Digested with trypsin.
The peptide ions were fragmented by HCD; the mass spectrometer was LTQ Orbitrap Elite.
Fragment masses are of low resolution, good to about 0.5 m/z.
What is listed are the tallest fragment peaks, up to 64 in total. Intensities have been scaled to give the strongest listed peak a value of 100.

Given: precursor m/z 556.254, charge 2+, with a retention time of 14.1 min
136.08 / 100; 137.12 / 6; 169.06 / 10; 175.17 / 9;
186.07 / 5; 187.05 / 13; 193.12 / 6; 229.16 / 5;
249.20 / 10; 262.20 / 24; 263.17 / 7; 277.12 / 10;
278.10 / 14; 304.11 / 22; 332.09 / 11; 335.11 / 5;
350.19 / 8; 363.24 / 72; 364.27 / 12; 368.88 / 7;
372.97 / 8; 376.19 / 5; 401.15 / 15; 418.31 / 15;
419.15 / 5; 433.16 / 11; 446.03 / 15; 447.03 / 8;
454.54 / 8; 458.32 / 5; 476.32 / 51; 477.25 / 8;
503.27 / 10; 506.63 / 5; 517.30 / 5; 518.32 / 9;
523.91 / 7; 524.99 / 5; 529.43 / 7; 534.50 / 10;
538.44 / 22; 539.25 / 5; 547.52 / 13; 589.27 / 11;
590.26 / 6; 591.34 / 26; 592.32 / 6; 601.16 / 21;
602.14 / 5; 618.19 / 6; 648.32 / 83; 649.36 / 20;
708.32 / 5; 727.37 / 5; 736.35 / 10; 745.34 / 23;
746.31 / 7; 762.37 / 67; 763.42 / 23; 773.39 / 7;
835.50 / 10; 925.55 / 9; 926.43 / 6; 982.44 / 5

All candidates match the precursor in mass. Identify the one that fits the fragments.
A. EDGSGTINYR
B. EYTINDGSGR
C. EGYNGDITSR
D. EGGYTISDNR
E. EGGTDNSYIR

C - EGYNGDITSR. In terms of matched b and y ions, the counts are 4 for A, 4 for B, 11 for C, 5 for D and 5 for E.

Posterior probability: 99%
Marked peaks:
175.17 → y1
262.20 → y2
363.24 → y3
476.32 → y4
591.34 → y5
648.32 → y6
762.37 → y7
925.55 → y8
982.44 → y9
187.05 → b2
350.19 → b3
458.32 → y4-18
745.34 → y7-17
169.06 → b2-18
332.09 → b3-18
503.27 → b5-18
618.19 → b6-18
547.52 → precursor-18^2
136.08 → imm Y
364.27 → y3 isotope
477.25 → y4 isotope
592.32 → y5 isotope
649.36 → y6 isotope
746.31 → y7-17 isotope
763.42 → y7 isotope
926.43 → y8 isotope